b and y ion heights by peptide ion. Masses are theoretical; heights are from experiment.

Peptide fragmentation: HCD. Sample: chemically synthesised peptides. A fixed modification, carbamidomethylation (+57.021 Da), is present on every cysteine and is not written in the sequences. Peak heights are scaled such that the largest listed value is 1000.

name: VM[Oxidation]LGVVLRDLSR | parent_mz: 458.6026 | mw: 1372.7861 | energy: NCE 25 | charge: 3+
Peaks
175.119; 7 <y1> / 247.111; 141 <b2> / 262.151; 1 <y2> / 323.685; 1 <y5^2> / 360.195; 27 <b3> /
375.235; 26 <y3> / 380.227; 9 <y6^2> / 417.217; 5 <b4> / 429.761; 24 <y7^2> / 479.296; 20 <y8^2> /
490.262; 4 <y4> / 500.286; 1 <b9^2> / 507.806; 308 <y9^2> / 516.285; 4 <b5> / 556.828; 3 <b10^2> /
564.348; 1000 <y10^2> / 637.866; 308 <y11^2>
//

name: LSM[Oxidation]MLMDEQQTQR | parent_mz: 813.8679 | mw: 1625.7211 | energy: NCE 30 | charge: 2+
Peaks
175.119; 109 <y1> / 201.123; 25 <b2> / 303.178; 82 <y2> / 348.159; 309 <b3> / 404.225; 163 <y3> /
479.199; 244 <b4> / 532.284; 129 <y4> / 592.283; 76 <b5> / 660.342; 181 <y5> / 713.810; 16 <y11^2> /
723.324; 27 <b6> / 757.326; 19 <y12^2> / 789.385; 269 <y6> / 904.412; 598 <y7> / 1035.452; 1000 <y8> /
1148.536; 451 <y9> / 1279.577; 315 <y10> / 1426.612; 13 <y11> / 1513.644; 14 <y12>
//

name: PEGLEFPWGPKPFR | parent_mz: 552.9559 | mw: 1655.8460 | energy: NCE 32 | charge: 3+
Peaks
175.119; 106 <y1> / 227.103; 478 <b2> / 284.124; 242 <b3> / 322.187; 19 <y2> / 322.698; 54 <y5^2> /
351.208; 168 <y6^2> / 397.208; 91 <b4> / 419.240; 311 <y3> / 444.248; 89 <y7^2> / 492.774; 1000 <y8^2> /
526.251; 116 <b5> / 566.309; 586 <y9^2> / 630.830; 309 <y10^2> / 644.388; 278 <y5> / 673.319; 185 <b6> /
687.372; 128 <y11^2> / 701.409; 470 <y6> / 715.883; 866 <y12^2> / 770.372; 33 <b7> / 780.404; 543 <y13^2> /
887.489; 211 <y7> / 984.541; 677 <y8> / 1013.473; 14 <b9> / 1131.610; 104 <y9> / 1260.652; 41 <y10>
//

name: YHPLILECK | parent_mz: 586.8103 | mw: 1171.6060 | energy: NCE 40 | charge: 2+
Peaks
147.113; 582 <y1> / 301.130; 1000 <b2> / 307.143; 430 <y2> / 436.186; 148 <y3> / 505.279; 79 <y8^2> /
549.270; 197 <y4> / 662.354; 130 <y5> / 872.491; 223 <y7>
//

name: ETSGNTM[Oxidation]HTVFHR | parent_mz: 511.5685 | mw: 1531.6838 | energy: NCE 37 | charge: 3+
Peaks
175.119; 805 <y1> / 230.127; 14 <y3^2> / 231.098; 69 <b2> / 312.178; 358 <y2> / 330.185; 24 <y5^2> /
398.714; 315 <y6^2> / 459.246; 855 <y3> / 472.232; 160 <y7^2> / 522.756; 174 <y8^2> / 558.315; 608 <y4> /
579.777; 89 <y9^2> / 608.288; 209 <y10^2> / 651.804; 279 <y11^2> / 659.362; 1000 <y5> / 796.421; 761 <y6> /
943.457; 70 <y7>
//

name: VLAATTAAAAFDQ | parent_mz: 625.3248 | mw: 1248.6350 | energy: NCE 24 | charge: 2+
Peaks
147.076; 1000 <y1> / 213.160; 122 <b2> / 262.103; 621 <y2> / 284.197; 71 <b3> / 355.234; 43 <b4> /
409.172; 246 <y3> / 456.282; 42 <b5> / 480.209; 158 <y4> / 551.246; 120 <y5> / 557.329; 31 <b6> /
622.283; 93 <y6> / 628.366; 71 <b7> / 693.320; 37 <y7> / 699.404; 107 <b8> / 770.441; 158 <b9> /
794.368; 28 <y8> / 841.478; 146 <b10> / 895.416; 19 <y9> / 966.453; 11 <y10> / 988.546; 40 <b11> /
1037.490; 26 <y11> / 1103.573; 105 <b12>
//

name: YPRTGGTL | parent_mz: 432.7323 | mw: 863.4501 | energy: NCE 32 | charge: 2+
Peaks
132.102; 465 <y1> / 233.150; 103 <y2> / 261.123; 19 <b2> / 351.201; 93 <y7^2> / 367.185; 7 <b7^2> /
417.224; 38 <b3> / 518.272; 15 <b4> / 575.294; 48 <b5> / 604.341; 266 <y6> / 632.315; 376 <b6> /
701.394; 1000 <y7> / 733.363; 320 <b7>
//

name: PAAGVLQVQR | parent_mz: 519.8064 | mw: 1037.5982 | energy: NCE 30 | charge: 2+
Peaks
169.097; 967 <b2> / 175.119; 266 <y1> / 240.134; 461 <b3> / 297.156; 324 <b4> / 303.178; 83 <y2> /
396.224; 288 <b5> / 402.246; 141 <y3> / 509.308; 79 <b6> / 530.305; 272 <y4> / 643.389; 619 <y5> /
742.457; 126 <y6> / 799.478; 424 <y7> / 870.516; 1000 <y8> / 941.553; 400 <y9>
//